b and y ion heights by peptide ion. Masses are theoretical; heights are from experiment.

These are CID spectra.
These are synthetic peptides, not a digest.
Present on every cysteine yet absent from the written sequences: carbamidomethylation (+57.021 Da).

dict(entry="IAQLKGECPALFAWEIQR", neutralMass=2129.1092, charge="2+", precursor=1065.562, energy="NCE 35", mz_values=[313.187,416.262,426.271,545.304,554.366,611.388,615.835,700.374,731.383,740.430,788.882,802.421,852.930,857.935,900.461,909.472,914.477,949.489,973.501,978.506,997.514,1009.020,1133.610,1181.635,1230.663,1328.703,1390.694,1399.740,1519.736,1576.758,1585.820,1704.853,1714.862,1817.937,1827.946,1956.005], intensity_values=[4,4,4,7,4,4,3,2,12,11,3,18,24,1,16,16,2,26,5,3,3,11,2,13,61,10,42,7,12,100,7,15,7,2,3,7], ion=["b3","y3","b4","y4","b5","b6","y10 2+","b13 2+","y5","b7","y13 2+","y6","y14 2+","b15 2+","b8","y15 2+","b16 2+","y7","y16 2+","b17 2+","b9","y17 2+","y9","b11","y10","b12","y11","b13","y12","y13","b14","y14","b15","y15","b16","b17"])

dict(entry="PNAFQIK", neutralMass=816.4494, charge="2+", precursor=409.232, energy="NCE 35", mz_values=[147.113,212.103,260.197,283.140,360.706,388.255,430.208,535.324,558.267,606.361,671.351,720.404], intensity_values=[12,41,13,18,26,10,4,35,9,100,13,64], ion=["y1","b2","y2","b3","y6 2+","y3","b4","y4","b5","y5","b6","y6"])

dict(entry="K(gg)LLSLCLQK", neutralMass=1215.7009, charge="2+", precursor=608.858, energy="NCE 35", mz_values=[275.171,356.229,388.255,469.313,487.789,548.286,556.345,661.370,669.429,748.402,829.460,861.486,942.544,974.570,1070.603], intensity_values=[4,28,4,48,1,17,10,14,11,68,8,100,9,8,13], ion=["y2","b2","y3","b3","y8 2+","y4","b4","y5","b5","y6","b6","y7","b7","y8","b8"])

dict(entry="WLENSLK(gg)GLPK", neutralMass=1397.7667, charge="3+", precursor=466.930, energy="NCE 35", mz_values=[147.113,244.166,300.171,328.708,357.250,385.250,414.271,429.213,485.788,493.259,521.769,543.256,550.309,578.311,606.851,626.838,630.288,656.409,743.372,769.493,856.525,970.568,1042.532], intensity_values=[3,87,32,70,9,18,100,46,17,9,3,7,89,10,92,3,20,66,12,3,5,2,1], ion=["y1","y2","b2","y5 2+","y3","y6 2+","y4","b3","y8 2+","b7 2+","b8 2+","b4","y9 2+","b9 2+","y10 2+","b10 2+","b5","y5","b6","y6","y7","y8","b8"])

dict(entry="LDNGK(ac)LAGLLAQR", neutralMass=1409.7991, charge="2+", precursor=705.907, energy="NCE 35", mz_values=[229.118,303.178,329.206,342.190,343.161,374.215,400.183,421.266,462.761,487.299,506.319,519.303,534.830,554.822,570.288,591.851,600.383,649.365,657.404,683.372,728.441,754.409,811.431,841.525,924.515,1011.631,1037.599,1068.652,1108.636,1182.695,1236.695], intensity_values=[2,16,1,8,3,39,5,1,2,59,2,2,15,4,23,20,23,8,100,35,86,25,4,64,31,8,23,12,10,3,11], ion=["b2","y2","y6 2+","b6 2+","b3","y3","b4","y8 2+","b9 2+","y4","y9 2+","b10 2+","y10 2+","b11 2+","b5","y11 2+","y5","y12 2+","y6","b6","y7","b7","b8","y8","b9","y9","b10","y10","b11","y11","b12"])

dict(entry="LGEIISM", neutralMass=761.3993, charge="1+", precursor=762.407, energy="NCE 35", mz_values=[237.090,300.155,350.174,413.239,463.258,526.324,592.301,613.356,649.323], intensity_values=[2,33,9,68,5,100,3,48,4], ion=["y2","b3","y3","b4","y4","b5","y5","b6","y6"])